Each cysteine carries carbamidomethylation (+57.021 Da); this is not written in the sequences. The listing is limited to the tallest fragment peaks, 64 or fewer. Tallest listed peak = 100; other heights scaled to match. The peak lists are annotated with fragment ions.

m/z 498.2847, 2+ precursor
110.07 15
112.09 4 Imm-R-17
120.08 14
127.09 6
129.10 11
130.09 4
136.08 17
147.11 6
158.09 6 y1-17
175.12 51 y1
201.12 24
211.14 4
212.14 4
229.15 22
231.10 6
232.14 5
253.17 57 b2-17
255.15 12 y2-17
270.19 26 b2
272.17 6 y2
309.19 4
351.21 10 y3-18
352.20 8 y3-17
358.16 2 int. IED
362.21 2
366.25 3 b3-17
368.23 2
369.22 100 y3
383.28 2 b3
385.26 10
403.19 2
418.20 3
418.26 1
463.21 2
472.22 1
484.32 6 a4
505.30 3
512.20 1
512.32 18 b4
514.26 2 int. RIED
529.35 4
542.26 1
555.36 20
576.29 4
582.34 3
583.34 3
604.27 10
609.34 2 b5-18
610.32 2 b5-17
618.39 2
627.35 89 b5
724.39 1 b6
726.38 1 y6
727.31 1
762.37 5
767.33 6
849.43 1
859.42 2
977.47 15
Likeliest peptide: IRIEDPPR
Confidence in the match: secure, 99%
Alternatives: none found
Chemical formula: C43H74N14O13
Share of listed intensity explained: 62%
Cleavages seen: 6 of 7
Protein's organism: Mus musculus
Measured neutral mass: 994.555 Da

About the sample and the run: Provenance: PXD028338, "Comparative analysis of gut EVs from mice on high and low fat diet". Material from Mus musculus was analysed. Sample details: material: small intestine-derived extracellular vesicles; treatment: high-fat diet; extract: ultracentrifugation and sucrose cushion EV pellet. The digestion used trypsin. Instrument = Q Exactive HF.